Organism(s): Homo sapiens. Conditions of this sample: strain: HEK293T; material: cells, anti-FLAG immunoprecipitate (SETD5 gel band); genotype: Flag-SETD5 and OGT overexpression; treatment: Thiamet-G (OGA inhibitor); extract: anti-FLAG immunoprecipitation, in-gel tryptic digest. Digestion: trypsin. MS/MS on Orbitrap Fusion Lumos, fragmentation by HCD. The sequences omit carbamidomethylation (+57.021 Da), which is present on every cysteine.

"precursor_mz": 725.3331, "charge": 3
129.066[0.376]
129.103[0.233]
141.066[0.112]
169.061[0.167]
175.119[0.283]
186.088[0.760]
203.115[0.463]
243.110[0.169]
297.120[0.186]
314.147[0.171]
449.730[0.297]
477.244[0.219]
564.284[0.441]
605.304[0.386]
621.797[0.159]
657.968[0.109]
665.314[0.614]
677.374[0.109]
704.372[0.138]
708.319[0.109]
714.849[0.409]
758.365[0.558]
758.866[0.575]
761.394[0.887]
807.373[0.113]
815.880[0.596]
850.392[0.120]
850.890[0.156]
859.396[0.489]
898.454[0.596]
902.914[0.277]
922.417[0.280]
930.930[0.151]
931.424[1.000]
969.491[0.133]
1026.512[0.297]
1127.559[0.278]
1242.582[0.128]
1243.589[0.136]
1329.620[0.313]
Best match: GAGQGSSNSVSDTGAHGVQGSSAR
Match confidence: 99%
Runners-up: n/a
Calculated mass: 2172.9744 Da
Error: +1.4 ppm
Intensity explained: 71%
Bond coverage: 16 of 23
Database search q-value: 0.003
Protein: Histone-lysine N-methyltransferase SETD5 (SETD5, Q9C0A6)
Protein positions: 1098-1121
Protein's organism: Homo sapiens
Ion assignments:
129.066[0.376] [b2]
129.103[0.233] [n/a]
141.066[0.112] [n/a]
169.061[0.167] [n/a]
175.119[0.283] [y1]
186.088[0.760] [b3]
203.115[0.463] [n/a]
243.110[0.169] [internal-GQG]
297.120[0.186] [b4-NH3]
314.147[0.171] [b4]
449.730[0.297] [y9++]
477.244[0.219] [y5]
564.284[0.441] [y12++]
605.304[0.386] [y6]
621.797[0.159] [y13++]
657.968[0.109] [n/a]
665.314[0.614] [y14++]
677.374[0.109] [n/a]
704.372[0.138] [y7]
708.319[0.109] [n/a]
714.849[0.409] [y15++]
758.365[0.558] [y16++]
758.866[0.575] [y16++ M+1]
761.394[0.887] [y8]
807.373[0.113] [n/a]
815.880[0.596] [n/a]
850.392[0.120] [y18-NH3++]
850.890[0.156] [y18-NH3++ M+1]
859.396[0.489] [n/a]
898.454[0.596] [y9]
902.914[0.277] [n/a]
922.417[0.280] [y20-NH3++]
930.930[0.151] [y20++]
931.424[1.000] [n/a]
969.491[0.133] [y10]
1026.512[0.297] [y11]
1127.559[0.278] [y12]
1242.582[0.128] [y13]
1243.589[0.136] [y13 M+1]
1329.620[0.313] [y14]